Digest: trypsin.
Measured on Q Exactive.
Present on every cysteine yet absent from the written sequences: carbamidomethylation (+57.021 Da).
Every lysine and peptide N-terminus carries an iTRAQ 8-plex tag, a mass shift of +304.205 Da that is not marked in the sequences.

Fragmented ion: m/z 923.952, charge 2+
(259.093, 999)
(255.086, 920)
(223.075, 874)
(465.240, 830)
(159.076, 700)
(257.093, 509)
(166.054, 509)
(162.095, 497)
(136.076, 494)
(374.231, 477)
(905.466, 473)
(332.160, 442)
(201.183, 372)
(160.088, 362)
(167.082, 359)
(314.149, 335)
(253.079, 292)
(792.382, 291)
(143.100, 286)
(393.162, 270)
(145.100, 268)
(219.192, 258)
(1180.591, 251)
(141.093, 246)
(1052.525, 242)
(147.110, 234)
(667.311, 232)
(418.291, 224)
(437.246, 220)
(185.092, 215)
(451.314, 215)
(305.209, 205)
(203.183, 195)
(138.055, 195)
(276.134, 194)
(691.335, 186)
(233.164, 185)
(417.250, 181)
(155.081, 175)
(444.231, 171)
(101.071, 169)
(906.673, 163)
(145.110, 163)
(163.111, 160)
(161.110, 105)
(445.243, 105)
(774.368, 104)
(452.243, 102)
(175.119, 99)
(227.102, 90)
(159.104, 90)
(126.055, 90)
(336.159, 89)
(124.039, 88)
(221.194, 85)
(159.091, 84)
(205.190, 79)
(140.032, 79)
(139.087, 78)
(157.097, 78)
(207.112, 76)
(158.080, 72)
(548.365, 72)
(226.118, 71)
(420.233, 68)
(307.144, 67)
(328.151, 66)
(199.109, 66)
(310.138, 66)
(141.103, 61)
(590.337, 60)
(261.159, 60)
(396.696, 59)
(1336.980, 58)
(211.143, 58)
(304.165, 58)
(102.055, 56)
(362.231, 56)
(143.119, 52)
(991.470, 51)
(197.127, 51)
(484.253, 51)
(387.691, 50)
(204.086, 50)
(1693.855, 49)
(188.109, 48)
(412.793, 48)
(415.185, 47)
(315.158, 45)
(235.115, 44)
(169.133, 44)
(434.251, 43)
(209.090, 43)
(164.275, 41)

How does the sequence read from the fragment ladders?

Precursor record: m/z 923.952 | charge 2+ | neutral mass 1845.889 Da.

From a start of water plus a proton (19.018), the y ions read from the C-terminal end:
y1 166.054: +147.036 = M(+15.99)
y2 223.075: +57.021 = G
y3 336.159: +113.084 = L/I
y(n) 667.311: +331.152 = an unassigned stretch
Subtracting the last y ion from MH+: 1179.59 = an unassigned stretch

Here is the b series, read from the N-terminus and starting from a proton (1.007):
b1 465.240: +464.233 = C(+57.02) with the terminal +304.21
b3 691.335: +226.095 = a gap that fits E + P (order open)
b4 792.382: +101.047 = T
b5 905.466: +113.084 = L/I
b6 1052.525: +147.059 = F
b7 1180.591: +128.066 = Q

Together the steps give C[226.095 Da]TLFQ[331.152 Da]LGM[+15.9949], with each open stretch written as its mass. L is written for L/I.

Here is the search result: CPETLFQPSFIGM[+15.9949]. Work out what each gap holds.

The gap of 226.095 is PE, calculated 226.095.
The gap of 331.152 is PSF, calculated 331.153.
Peptide mass: 1845.895 Da (calculated).

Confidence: 99%
Annotation:
101.071,imm. Q
102.055,imm. E
159.076,y(2)-CH4SO
166.054,y(1)
223.075,y(2)
305.209,whole tag
310.138,int(PET-H2O)
314.149,int(PSF-H2O)
328.151,int(PET)
332.160,int(PSF)
336.159,y(3)
437.246,a(1)
445.243,int(PSFI)
465.240,b(1)
667.311,y(6)
691.335,b(3)
774.368,b(4)-H2O
792.382,b(4)
905.466,b(5)
1052.525,b(6)
1180.591,b(7)